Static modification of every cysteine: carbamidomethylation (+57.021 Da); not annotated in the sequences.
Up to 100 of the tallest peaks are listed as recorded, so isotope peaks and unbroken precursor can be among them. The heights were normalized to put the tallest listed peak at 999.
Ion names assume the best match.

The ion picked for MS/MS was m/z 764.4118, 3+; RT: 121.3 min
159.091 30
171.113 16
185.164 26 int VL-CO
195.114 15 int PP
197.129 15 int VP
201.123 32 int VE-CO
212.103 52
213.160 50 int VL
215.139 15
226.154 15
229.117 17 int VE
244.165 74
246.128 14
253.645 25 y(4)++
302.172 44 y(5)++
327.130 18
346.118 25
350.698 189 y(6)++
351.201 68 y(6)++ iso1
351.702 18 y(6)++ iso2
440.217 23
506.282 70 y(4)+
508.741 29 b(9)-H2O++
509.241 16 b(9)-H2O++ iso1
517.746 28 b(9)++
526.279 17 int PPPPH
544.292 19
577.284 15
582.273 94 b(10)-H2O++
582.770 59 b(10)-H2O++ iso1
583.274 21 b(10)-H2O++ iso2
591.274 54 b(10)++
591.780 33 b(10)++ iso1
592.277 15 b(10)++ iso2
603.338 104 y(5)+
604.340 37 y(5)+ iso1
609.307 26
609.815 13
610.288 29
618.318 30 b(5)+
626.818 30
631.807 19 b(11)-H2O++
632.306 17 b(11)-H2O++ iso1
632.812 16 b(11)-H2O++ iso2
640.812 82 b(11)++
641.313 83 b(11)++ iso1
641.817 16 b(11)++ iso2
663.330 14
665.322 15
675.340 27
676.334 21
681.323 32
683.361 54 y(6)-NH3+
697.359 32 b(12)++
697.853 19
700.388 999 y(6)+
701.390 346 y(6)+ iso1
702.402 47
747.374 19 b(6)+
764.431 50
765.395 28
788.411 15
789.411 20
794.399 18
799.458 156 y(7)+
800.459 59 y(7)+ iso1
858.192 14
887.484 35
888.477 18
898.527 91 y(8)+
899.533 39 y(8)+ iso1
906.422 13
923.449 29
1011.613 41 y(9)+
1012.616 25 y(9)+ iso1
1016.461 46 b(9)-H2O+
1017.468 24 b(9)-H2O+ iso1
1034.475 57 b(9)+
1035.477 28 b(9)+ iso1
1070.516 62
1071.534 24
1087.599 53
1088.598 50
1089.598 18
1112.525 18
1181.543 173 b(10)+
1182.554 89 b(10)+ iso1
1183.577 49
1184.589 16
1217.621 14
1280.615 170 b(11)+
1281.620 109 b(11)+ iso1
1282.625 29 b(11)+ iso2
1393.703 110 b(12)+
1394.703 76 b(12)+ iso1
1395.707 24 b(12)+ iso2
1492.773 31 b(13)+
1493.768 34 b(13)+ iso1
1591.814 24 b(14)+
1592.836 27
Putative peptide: KVENFEEGTFVLVVPPPPHR (99%)
Chemical formula: C107H163N27O29
Mass error: +1.1 ppm
Intensity explained: 78%
Protein match: Flavocytochrome C sulfide dehydrogenase (dhsU, O66598)
Position in protein: 184-203
Organism: Aquifex aeolicus

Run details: Sample from Aquifex aeolicus. Conditions of this sample: strain: VF5; material: cells; medium: SME mineral medium with thiosulfate under H2/CO2; time: late exponential phase; extract: total protein extract (5% SDS), S-Trap digestion. Protein cleavage by trypsin. Fragmentation was carried out by HCD, with Q Exactive as the instrument.